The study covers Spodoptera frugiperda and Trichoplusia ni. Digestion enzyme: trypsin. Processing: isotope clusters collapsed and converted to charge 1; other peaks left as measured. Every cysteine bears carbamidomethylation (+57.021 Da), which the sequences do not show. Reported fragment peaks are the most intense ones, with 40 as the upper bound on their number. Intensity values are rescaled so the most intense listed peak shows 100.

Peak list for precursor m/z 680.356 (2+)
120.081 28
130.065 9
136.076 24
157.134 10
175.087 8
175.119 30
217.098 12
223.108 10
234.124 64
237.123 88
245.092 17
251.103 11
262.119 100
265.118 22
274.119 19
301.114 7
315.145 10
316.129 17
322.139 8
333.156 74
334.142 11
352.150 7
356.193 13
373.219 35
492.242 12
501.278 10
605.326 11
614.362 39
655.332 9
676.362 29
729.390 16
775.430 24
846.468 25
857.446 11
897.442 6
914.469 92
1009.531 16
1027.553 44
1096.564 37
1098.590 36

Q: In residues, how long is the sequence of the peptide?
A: Residues: 12.

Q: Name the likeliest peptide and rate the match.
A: NFAIGQDIQPTR, very high, 99%

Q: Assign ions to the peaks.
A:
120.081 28 imm(F)
130.065 9 ?
136.076 24 ?
157.134 10 ?
175.087 8 ?
175.119 30 y1
217.098 12 ?
223.108 10 ?
234.124 64 a2
237.123 88 ?
245.092 17 b2-NH3
251.103 11 ?
262.119 100 b2
265.118 22 ?
274.119 19 ?
301.114 7 int(GQD)
315.145 10 b3-H2O
316.129 17 b3-NH3
322.139 8 ?
333.156 74 b3
334.142 11 ?
352.150 7 ?
356.193 13 y3-NH3
373.219 35 y3
492.242 12 ?
501.278 10 y4
605.326 11 ?
614.362 39 y5
655.332 9 ?
676.362 29 ?
729.390 16 y6
775.430 24 ?
846.468 25 ?
857.446 11 y7
897.442 6 y8-NH3
914.469 92 y8
1009.531 16 ?
1027.553 44 y9
1096.564 37 ?
1098.590 36 y10

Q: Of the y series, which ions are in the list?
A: y1, y3, y4, y5, y6, y7, y8, y9 and y10.

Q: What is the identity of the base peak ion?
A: What appears at m/z 262.119 is b2, namely the first 2 residues (NF), charge 1+.

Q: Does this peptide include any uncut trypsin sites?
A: No missed sites.

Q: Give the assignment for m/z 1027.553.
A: The peak at m/z 1027.553 is assigned to y9, which represents the last 9 residues (IGQDIQPTR), charge 1+.